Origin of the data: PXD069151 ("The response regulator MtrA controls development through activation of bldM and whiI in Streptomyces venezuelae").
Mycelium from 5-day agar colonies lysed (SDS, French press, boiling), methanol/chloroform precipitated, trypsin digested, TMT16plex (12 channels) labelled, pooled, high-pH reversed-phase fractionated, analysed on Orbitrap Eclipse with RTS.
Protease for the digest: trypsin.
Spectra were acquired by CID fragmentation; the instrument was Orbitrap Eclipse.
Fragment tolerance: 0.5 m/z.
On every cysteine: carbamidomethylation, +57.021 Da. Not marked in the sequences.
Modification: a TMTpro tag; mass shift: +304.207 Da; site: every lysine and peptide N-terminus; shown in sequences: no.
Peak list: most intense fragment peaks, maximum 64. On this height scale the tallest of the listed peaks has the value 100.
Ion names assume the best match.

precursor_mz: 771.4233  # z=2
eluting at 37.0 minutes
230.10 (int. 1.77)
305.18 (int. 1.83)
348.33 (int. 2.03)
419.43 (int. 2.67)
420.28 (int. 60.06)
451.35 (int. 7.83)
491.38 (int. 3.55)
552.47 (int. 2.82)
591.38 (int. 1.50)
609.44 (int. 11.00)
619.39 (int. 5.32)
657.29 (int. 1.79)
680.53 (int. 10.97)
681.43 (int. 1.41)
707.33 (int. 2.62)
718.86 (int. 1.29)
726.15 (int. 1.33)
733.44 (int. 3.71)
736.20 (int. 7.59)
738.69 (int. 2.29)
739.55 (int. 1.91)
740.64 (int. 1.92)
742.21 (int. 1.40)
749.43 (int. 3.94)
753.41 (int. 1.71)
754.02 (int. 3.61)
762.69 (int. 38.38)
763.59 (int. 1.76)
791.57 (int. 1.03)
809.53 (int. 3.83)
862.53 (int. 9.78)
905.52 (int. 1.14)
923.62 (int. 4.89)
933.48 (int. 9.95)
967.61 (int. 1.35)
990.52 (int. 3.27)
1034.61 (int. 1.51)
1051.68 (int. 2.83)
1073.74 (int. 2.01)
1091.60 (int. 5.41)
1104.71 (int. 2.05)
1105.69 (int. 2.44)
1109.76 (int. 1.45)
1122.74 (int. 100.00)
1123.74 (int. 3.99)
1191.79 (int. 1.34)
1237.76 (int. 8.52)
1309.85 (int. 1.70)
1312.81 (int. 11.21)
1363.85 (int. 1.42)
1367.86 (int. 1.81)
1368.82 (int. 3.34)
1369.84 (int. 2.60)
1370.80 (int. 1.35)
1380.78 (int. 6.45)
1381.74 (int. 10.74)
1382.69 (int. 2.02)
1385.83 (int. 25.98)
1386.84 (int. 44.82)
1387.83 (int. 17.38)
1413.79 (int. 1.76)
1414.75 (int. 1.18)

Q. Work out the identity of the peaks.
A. [(451.35, "y1"), (552.47, "y2"), (609.44, "y3"), (680.53, "y4"), (809.53, "y5"), (923.62, "y6"), (1051.68, "y7"), (1122.74, "y8"), (420.28, "b1"), (491.38, "b2"), (619.39, "b3"), (733.44, "b4"), (862.53, "b5"), (933.48, "b6"), (990.52, "b7"), (1091.60, "b8"), (1104.71, "y8-H2O"), (1105.69, "y8-NH3"), (762.69, "precursor-H2O^2"), (681.43, "y4 iso1"), (1123.74, "y8 iso1")]

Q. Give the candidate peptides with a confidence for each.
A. DAQNEAGTK
Confidence in the match: 0.99

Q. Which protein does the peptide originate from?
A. Small ribosomal subunit protein uS19 (rpsS, A0A5P2BKG8), residues 20 to 28.

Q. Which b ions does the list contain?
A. b1, b2, b3, b4, b5, b6, b7 and b8.